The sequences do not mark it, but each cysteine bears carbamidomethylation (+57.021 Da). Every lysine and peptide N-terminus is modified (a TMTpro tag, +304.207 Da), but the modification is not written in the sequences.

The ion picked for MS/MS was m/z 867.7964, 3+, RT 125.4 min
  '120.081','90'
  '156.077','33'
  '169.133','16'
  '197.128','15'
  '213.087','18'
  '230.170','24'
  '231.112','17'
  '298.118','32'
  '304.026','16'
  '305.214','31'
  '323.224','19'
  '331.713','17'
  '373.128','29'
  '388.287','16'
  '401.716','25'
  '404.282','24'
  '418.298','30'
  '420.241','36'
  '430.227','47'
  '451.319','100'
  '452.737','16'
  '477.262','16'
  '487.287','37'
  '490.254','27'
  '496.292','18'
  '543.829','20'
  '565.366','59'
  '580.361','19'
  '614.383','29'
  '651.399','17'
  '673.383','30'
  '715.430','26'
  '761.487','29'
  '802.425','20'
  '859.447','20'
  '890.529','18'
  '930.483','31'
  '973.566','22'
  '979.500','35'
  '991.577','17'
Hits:
* N[+0.9840]GPVEGAFTVFSDFLTYK, probability 99%
Mods: deamidation on N1
Monoisotopic mass: 2600.3660 Da
Bonds covered: 9 of 17
From protein: Cathepsin B (Ctsb, P00787)
Location: 246-263
Protein's organism: Rattus norvegicus
Neutral mass: 2600.367 Da
Explained peaks:
imm F: 120.081
whole tag: 305.214
b1+: 420.241
y1+: 451.319
b2+: 477.262
y2+: 614.383
b4+: 673.383
y3+: 715.430
b5+: 802.425
b6+: 859.447
b7+: 930.483

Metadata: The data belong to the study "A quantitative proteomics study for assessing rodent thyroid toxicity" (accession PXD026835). Derived from Rattus norvegicus. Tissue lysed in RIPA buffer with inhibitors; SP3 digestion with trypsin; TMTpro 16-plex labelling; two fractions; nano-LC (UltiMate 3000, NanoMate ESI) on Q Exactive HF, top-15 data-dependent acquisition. Sample conditions: strain: Wistar (RjHan:WI), male; material: liver; fraction: 2. Digestion protease: trypsin. Spectra were recorded on Q Exactive HF using HCD fragmentation.